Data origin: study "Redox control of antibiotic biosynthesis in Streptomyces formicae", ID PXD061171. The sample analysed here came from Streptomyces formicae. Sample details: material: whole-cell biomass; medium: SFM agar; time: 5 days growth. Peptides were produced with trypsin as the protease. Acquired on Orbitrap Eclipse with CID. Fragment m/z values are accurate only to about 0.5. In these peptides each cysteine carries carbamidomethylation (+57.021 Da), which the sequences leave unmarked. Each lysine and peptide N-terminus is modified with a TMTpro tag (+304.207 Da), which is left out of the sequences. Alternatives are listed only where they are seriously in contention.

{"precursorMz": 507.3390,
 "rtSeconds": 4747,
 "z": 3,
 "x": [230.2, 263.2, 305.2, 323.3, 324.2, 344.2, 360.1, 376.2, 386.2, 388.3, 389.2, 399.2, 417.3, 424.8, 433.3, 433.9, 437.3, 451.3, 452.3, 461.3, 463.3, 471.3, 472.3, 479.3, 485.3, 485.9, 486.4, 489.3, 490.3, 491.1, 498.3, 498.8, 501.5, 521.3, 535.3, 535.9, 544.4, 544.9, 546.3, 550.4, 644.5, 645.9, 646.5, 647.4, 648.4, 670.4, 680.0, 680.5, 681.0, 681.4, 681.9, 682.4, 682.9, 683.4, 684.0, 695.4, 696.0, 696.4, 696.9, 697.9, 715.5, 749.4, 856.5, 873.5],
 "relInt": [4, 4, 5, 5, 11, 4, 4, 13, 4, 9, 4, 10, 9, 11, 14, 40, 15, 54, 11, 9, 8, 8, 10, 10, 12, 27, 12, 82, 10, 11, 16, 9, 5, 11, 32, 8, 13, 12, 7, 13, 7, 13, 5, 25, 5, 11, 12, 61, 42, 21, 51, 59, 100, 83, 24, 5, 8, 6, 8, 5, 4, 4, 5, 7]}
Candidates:
1. RLLWPVK | 0.99
PTMs: only the fixed ones
Formula: C61[13C]14H124N14[15N]4O14
Calculated mass: 1518.9895 Da
Precursor error: +3.7 ppm
Share of listed intensity explained: 22%
Cleavages seen: 5 of 6
Interpreted peaks: y1 (451.3); y2 (550.4); y3 (647.4); y4^2+ (417.3); b1 (461.3); b3^2+ (344.2); b4 (873.5); b4^2+ (437.3); b5^2+ (485.9); b6^2+ (535.3); b3-NH3 (670.4); b4-NH3 (856.5); a1 or y1-H2O (433.3); p-H2O^3+ (501.5); y1 iso1 (452.3); y3 iso1 (648.4)